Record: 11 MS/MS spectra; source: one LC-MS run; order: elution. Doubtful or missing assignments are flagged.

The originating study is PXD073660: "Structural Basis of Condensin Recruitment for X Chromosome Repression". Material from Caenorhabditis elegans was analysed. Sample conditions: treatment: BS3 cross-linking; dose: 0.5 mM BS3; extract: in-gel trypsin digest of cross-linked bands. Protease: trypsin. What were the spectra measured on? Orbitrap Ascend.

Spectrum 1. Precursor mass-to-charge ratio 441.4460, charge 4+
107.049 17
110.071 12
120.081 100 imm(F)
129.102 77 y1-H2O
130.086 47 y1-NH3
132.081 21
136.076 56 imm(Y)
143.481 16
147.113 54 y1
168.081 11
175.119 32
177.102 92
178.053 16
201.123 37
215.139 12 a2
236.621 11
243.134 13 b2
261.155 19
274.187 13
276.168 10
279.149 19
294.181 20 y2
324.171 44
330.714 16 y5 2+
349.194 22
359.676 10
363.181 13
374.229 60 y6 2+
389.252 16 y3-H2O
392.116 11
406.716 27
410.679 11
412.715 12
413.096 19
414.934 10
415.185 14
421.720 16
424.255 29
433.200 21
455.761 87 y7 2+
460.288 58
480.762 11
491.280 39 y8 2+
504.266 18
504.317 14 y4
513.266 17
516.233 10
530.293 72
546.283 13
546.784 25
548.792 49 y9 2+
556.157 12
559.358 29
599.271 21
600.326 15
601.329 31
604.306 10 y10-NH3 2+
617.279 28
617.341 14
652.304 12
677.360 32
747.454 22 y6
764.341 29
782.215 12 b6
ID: LENEQDAYSRPLFK plus an iron(III) ion in place of three protons (+52.911 Da), site not determined (fairly high, 90%)
Neutral mass: 1761.755 Da

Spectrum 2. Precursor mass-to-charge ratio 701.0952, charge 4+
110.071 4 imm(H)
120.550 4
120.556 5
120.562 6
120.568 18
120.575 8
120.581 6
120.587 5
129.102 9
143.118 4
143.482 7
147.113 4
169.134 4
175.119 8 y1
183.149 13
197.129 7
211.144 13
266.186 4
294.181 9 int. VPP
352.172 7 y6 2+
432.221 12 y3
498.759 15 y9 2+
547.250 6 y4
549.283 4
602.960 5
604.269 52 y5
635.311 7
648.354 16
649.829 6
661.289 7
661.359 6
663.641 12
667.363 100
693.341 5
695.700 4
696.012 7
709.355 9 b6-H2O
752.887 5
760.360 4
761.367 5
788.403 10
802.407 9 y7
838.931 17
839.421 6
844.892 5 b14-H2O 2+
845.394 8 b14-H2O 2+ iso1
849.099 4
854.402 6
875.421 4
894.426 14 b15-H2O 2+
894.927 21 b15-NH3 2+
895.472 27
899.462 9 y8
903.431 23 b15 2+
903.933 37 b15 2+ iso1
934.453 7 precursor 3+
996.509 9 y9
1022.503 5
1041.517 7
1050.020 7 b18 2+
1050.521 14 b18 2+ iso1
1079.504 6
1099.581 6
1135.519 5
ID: EEIQNIGKNDNAH[Carbamidomethyl]WVPPVVGDQER (very low, 15%); alternatively EEIQNIGK[Carbamidomethyl]NDNAHWVPPVVGDQER (very low, 15%); alternatively EEIQNIGKND[Carbamidomethyl]NAHWVPPVVGDQER (very low, 5%); alternatively anything else (medium, 65%)
The peaks do not settle the modification site.
Neutral mass: 2800.352 Da

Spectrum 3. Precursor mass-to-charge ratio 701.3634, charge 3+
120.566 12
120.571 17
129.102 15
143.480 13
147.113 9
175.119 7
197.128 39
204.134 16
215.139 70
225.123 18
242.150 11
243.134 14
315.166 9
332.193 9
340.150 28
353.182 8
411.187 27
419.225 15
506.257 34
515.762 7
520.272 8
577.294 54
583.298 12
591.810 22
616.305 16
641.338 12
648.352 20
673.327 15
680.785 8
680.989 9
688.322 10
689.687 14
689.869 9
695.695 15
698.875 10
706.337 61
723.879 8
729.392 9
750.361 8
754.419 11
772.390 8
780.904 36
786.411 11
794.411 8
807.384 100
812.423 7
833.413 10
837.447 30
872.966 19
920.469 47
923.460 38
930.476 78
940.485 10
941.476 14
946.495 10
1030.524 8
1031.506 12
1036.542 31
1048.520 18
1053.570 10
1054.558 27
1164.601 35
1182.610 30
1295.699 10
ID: unknown
Neutral mass: 2101.068 Da

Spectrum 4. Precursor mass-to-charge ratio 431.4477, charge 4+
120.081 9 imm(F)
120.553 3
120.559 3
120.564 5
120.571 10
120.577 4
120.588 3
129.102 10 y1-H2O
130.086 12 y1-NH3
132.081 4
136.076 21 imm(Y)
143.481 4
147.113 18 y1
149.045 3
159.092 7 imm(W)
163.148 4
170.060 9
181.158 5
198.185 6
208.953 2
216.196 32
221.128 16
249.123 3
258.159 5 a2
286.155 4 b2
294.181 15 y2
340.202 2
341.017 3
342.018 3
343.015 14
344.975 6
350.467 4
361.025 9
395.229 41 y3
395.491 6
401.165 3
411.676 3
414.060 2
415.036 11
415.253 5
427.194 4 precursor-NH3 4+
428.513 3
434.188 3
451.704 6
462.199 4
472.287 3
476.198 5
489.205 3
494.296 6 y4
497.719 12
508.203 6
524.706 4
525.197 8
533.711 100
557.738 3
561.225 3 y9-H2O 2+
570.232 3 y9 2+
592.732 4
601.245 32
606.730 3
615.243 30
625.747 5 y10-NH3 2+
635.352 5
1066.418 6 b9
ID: WVVAQAEEDYVTFK with a calcium ion in place of two protons (+37.947 Da) (unlocalised) (fairly high, 90%)
Neutral mass: 1721.762 Da

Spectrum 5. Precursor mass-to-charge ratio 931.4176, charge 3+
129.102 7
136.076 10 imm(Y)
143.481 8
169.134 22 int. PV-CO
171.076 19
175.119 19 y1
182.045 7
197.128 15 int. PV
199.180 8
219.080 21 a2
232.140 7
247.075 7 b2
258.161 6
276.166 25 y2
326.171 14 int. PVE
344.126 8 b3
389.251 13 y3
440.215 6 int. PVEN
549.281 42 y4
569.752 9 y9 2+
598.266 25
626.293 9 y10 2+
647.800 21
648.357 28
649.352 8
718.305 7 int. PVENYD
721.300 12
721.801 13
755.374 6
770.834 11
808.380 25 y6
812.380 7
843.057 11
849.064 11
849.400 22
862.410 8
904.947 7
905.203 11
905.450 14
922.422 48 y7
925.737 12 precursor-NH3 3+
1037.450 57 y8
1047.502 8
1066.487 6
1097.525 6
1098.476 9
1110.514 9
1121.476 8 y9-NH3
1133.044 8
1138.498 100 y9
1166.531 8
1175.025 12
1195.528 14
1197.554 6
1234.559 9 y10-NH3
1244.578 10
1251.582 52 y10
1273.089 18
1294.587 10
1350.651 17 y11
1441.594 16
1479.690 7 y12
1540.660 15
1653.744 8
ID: DMPVENYDK[Carboxymethyl]YEVLTDNC[Carbamidomethyl]VC[Carbamidomethyl]ITR (very low, 35%); alternatively anything else (medium, 65%)
Neutral mass: 2791.231 Da

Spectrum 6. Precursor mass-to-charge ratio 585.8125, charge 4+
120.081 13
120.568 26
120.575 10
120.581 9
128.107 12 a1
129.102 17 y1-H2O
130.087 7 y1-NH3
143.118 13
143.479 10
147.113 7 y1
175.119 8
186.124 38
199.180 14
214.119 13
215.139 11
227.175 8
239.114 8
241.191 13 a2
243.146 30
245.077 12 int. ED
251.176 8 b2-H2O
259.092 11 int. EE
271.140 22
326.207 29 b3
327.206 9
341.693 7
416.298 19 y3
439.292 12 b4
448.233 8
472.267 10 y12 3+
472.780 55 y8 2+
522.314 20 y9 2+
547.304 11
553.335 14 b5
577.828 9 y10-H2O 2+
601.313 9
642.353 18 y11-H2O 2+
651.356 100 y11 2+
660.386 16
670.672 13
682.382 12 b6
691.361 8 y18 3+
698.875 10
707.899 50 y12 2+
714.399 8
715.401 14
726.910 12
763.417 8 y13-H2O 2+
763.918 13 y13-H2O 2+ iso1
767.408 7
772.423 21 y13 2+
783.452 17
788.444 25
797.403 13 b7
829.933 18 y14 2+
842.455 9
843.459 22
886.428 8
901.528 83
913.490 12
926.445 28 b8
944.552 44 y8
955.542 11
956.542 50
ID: [Acetyl]-ILGLNEDEIEEVPSKTDLRK (medium, 80%); alternatively anything else (very low, 20%)
Neutral mass: 2339.221 Da

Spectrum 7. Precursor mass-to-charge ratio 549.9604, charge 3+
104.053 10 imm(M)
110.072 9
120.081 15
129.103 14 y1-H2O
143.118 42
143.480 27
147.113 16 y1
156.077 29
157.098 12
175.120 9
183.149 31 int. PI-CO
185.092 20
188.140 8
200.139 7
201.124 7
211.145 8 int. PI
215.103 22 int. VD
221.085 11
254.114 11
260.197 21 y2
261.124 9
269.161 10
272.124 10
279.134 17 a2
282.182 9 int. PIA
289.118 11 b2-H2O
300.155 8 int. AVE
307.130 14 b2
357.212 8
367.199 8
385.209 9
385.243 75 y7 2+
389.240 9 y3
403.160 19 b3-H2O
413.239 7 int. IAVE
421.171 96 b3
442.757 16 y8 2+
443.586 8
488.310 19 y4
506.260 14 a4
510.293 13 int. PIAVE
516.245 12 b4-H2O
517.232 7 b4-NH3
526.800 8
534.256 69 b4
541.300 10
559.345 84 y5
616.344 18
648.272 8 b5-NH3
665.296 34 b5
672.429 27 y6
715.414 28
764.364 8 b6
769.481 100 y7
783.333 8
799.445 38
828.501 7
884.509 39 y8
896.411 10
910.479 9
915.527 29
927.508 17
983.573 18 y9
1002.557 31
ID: [Acetyl]-TYNIMVDPIAVEIK (medium, 70%); alternatively anything else (very low, 30%)
Neutral mass: 1646.859 Da

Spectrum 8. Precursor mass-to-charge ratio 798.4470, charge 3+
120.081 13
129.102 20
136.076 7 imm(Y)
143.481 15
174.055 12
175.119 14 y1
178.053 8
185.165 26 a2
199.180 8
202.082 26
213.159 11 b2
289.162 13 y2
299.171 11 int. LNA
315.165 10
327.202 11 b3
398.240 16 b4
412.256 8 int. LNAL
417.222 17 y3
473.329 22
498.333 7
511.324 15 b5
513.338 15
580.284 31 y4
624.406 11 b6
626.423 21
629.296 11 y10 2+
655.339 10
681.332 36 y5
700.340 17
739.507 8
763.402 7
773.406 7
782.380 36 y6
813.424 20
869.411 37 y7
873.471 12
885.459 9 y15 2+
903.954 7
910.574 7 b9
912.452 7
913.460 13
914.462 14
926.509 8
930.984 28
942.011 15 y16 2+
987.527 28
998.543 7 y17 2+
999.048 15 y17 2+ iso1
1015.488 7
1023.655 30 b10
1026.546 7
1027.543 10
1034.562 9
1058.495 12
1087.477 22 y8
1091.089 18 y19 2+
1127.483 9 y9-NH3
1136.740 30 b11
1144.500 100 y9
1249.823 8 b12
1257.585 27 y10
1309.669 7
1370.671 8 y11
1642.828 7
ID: VLNALLKTGILLGW[Dioxidation]STTYQNR (fairly high, 90%)
Mods: dioxidation on W14
Precursor error: +3.2 ppm
Cleavages seen: 17 of 20
Neutral mass: 2392.319 Da

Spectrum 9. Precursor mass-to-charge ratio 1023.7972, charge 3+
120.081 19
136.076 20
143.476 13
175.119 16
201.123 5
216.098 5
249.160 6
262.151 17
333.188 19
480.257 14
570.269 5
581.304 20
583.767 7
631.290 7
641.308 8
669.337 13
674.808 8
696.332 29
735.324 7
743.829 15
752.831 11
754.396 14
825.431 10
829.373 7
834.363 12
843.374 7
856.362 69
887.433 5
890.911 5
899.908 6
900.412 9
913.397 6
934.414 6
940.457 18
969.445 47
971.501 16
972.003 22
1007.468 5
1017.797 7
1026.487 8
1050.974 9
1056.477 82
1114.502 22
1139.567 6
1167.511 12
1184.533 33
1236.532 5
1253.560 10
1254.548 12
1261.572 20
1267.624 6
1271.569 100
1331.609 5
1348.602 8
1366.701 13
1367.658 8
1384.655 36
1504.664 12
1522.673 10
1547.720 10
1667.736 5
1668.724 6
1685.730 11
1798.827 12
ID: no reliable match
Neutral mass: 3068.370 Da

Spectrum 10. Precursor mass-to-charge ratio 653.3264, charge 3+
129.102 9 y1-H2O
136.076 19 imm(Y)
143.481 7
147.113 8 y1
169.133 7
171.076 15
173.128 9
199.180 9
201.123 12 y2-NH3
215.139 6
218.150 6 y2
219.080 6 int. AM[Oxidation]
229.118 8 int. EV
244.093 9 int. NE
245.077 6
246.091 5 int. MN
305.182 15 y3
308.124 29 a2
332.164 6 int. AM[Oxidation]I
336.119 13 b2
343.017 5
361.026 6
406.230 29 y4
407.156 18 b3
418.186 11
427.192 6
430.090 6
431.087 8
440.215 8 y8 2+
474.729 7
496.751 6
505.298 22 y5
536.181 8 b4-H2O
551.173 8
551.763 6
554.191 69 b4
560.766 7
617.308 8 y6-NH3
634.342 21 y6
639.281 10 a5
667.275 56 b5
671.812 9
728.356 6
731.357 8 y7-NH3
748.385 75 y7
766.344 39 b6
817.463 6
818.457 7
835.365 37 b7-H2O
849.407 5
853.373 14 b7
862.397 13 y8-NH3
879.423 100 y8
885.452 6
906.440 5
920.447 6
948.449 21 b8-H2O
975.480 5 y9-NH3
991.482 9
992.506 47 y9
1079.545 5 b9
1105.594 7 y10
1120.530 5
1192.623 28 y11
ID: D[Carbamidomethyl]YAM[Oxidation]IVSLLMNEVTSAK (very low, 35%); alternatively [Carbamidomethyl]-DYAM[Oxidation]IVSLLMNEVTSAK (very low, 35%); alternatively anything else (very low, 30%)
The peaks do not settle the modification site.
Neutral mass: 1956.957 Da

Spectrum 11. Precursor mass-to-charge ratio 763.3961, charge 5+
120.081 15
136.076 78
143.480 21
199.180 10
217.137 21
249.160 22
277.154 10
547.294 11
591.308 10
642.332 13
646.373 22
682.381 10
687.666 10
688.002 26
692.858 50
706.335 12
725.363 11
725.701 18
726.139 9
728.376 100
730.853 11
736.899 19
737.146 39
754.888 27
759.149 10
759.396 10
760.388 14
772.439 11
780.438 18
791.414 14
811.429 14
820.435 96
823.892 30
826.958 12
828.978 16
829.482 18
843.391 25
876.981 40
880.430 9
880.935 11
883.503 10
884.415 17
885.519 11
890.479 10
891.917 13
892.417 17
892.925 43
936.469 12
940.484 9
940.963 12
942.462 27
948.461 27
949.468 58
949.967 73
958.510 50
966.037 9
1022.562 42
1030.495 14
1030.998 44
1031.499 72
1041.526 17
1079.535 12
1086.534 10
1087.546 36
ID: unassigned
Neutral mass: 3811.944 Da